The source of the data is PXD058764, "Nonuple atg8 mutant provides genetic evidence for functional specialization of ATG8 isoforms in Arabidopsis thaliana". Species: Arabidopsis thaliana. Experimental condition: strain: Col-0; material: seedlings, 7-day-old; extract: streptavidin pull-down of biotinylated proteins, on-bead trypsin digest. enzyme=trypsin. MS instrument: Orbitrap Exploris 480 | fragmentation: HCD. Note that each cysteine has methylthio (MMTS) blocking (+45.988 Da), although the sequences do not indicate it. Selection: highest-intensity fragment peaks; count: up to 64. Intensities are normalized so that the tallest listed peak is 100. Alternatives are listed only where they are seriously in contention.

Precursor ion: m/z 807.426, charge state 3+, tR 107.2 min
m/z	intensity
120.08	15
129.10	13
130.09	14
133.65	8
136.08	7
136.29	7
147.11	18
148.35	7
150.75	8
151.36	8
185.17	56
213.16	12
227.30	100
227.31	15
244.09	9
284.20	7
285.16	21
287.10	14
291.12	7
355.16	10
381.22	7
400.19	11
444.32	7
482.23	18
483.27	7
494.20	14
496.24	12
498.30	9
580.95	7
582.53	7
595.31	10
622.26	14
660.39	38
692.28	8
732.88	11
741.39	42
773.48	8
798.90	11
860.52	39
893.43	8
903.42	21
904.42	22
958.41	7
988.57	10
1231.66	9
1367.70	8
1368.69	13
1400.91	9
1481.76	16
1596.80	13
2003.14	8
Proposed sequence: VLDNGLLVDPH[Oxidation]DQQSISEALLK (prob. 0.80); or VLDNGLLVDP[Oxidation]HDQQSISEALLK (prob. 0.10)
The site of the modification is ambiguous.
Protein: Sucrose-phosphate synthase 1 (SPS1, Q94BT0)
Protein positions: 609-630
Organism: Arabidopsis thaliana
Labelled peaks (best match): 129.10: y1-H2O, 130.09: y1-NH3, 147.11: y1, 185.17: a2, 213.16: b2, 244.09: int(DQ), 284.20: int(GLL), 285.16: int(NGL), 287.10: int(DNG), 400.19: int(LDNG), 444.32: y4, 482.23: b5-NH3, 494.20: int(PH[Oxidation]DQ), 595.31: b11++, 622.26: int(PH[Oxidation]DQQ), 660.39: y6, 732.88: y13-NH3++, 741.39: y13++, 773.48: y7, 798.90: y14++, 860.52: y8, 988.57: y9, 1231.66: y11, 1367.70: y12-NH3, 1481.76: y13, 1596.80: y14